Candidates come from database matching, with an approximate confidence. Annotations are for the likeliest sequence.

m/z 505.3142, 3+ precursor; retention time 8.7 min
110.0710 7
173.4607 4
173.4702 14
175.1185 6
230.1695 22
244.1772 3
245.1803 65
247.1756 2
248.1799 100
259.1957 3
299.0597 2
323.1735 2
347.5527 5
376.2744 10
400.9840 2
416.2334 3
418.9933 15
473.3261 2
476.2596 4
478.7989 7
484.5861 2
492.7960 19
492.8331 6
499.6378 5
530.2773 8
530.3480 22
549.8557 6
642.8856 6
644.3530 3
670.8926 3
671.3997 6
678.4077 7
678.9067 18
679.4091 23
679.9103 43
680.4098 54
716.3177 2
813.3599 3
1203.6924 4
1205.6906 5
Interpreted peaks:
- 376.2744: y1 +K[TMT6plex]
- 530.3480: y3 +PG
- 492.8331: y5++ +PK[TMT6plex]
- 549.8557: y6++ +N
- 416.2334: b2 +[TMT6plex]-GE
- 530.2773: b3 +N
- 492.7960: b5++ +PK[TMT6plex]
- 259.1957: a1
- 499.6378: p-NH3+++
- 230.1695: intact tag
Putative peptide: [TMT6plex]-GENPK[TMT6plex]PGK[TMT6plex]
How sure: 0.95
Mods: a TMT 6/10/11-plex tag on the N-terminus, a TMT 6/10/11-plex tag on K5 and a TMT 6/10/11-plex tag on K8; Monoisotopic mass: 1512.9233 Da; Error: -1.6 ppm; Cleavages seen: 4 of 7; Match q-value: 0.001; Protein: Poly [ADP-ribose] polymerase (CTHT_0050720, G0SD40); Taxon: Chaetomium thermophilum

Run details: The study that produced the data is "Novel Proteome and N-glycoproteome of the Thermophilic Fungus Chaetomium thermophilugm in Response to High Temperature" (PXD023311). In terms of species, the sample is from Thermochaetoides thermophila. Sample conditions: strain: CGMCC 3.17990; material: mycelium; medium: CCM medium; time: 3 days growth; temperature: 30, 50 and 55 °C mixed in one TMT set; fraction: 8. Digested with trypsin. Which instrument and fragmentation? Q Exactive Plus and HCD.